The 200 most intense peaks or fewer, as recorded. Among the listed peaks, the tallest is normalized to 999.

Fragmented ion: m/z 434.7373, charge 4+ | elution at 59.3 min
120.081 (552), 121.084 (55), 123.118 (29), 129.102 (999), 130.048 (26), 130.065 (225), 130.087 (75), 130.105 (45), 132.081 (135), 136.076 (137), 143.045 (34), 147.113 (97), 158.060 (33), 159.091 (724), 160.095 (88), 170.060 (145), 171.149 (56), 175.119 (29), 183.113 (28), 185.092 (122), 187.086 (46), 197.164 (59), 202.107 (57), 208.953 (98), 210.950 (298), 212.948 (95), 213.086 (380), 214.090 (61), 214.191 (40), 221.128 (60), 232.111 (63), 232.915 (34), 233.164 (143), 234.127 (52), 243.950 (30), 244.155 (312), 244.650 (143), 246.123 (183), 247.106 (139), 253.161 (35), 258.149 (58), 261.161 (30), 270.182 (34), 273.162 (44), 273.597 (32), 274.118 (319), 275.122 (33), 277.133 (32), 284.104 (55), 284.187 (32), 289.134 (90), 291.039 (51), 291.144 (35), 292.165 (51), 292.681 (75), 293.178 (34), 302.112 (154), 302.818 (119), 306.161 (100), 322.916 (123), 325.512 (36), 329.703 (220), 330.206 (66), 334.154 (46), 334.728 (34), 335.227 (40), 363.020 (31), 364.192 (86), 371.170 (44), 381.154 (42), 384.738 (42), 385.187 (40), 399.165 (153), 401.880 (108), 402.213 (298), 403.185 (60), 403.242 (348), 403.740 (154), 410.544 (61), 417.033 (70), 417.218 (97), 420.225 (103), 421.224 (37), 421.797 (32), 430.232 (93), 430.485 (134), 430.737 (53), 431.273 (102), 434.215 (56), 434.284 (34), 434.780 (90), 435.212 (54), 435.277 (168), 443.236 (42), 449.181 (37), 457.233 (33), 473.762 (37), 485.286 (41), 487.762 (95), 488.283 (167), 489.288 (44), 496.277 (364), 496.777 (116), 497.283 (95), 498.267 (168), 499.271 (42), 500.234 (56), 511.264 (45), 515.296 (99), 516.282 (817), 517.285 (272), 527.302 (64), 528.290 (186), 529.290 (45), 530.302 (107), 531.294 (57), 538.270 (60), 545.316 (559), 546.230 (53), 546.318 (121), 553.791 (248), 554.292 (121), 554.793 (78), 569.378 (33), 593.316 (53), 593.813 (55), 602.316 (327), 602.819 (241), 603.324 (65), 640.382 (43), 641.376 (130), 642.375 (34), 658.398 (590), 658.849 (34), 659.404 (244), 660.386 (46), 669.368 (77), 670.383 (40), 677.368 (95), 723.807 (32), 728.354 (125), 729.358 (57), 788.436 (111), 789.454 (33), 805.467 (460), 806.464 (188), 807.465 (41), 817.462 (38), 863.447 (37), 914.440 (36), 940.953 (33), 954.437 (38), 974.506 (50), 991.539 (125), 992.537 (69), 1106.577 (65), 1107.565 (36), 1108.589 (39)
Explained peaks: [(120.081, "F immonium"), (121.084, "F immonium isotope"), (129.102, "y1-H2O+"), (130.087, "y1-NH3+"), (136.076, "Y immonium"), (147.113, "y1+"), (159.091, "W immonium"), (160.095, "W immonium isotope"), (185.092, "int(PD-CO)"), (213.086, "int(PD)"), (214.090, "int(PD) isotope"), (233.164, "int(FL-CO)"), (258.149, "y2-NH3+"), (261.161, "int(FL)"), (273.162, "y4++"), (274.118, "b2-H2O+"), (275.122, "b2-H2O+ isotope"), (292.165, "int(YK)"), (302.112, "int(DW)"), (306.161, "int(WF-CO)"), (329.703, "y5++"), (330.206, "y5++ isotope"), (334.154, "int(WF)"), (364.192, "b6-H2O++"), (399.165, "int(PDW)"), (401.880, "y9+++"), (402.213, "b3-H2O+"), (403.242, "y6++"), (420.225, "b3+"), (430.232, "p-H2O++++"), (430.485, "p-NH3++++"), (430.737, "p-NH3++++ isotope"), (431.273, "y3+"), (449.181, "int(DWF)"), (457.233, "b7-H2O++"), (487.762, "y7-NH3++"), (496.277, "y7++"), (496.777, "y7++ isotope"), (497.283, "y7++ 2nd isotope"), (515.296, "b4-H2O+"), (516.282, "b4-NH3+"), (517.285, "b4-NH3+ isotope"), (527.302, "y4-H2O+"), (528.290, "y4-NH3+"), (529.290, "y4-NH3+ isotope"), (545.316, "y4+"), (546.318, "y4+ isotope"), (553.791, "y8++"), (554.292, "y8++ isotope"), (554.793, "y8++ 2nd isotope"), (593.316, "y9-H2O++"), (593.813, "y9-H2O++ isotope"), (602.316, "y9++"), (602.819, "y9++ isotope"), (603.324, "y9++ 2nd isotope"), (641.376, "y5-NH3+"), (642.375, "y5-NH3+ isotope"), (658.398, "y5+"), (659.404, "y5+ isotope"), (728.354, "b6-NH3+"), (729.358, "b6-NH3+ isotope"), (788.436, "y6-NH3+"), (805.467, "y6+"), (806.464, "y6+ isotope"), (807.465, "y6+ 2nd isotope"), (914.440, "b7-NH3+"), (991.539, "y7+"), (992.537, "y7+ isotope"), (1106.577, "y8+")]
Match: QYKIPDWFLNRQK [99%]
Modifications: none | Matched intensity: 67% | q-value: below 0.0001 | Measured neutral mass: 1734.920 Da | Stretches of unproven order: Q1-K3, R11-Q12

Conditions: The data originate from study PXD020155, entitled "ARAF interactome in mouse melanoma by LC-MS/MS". The biological source of the sample is Mus musculus. Sample conditions: strain: NRAS-mutated mouse melanoma cells; material: cultured melanoma cells; medium: HAM F-12 with 10% fetal bovine serum; extract: anti-ARAF immunoprecipitation, on-bead tryptic digest. Proteins were cut into peptides with trypsin. Tandem mass spectra were obtained on Q Exactive HF-X by means of HCD fragmentation.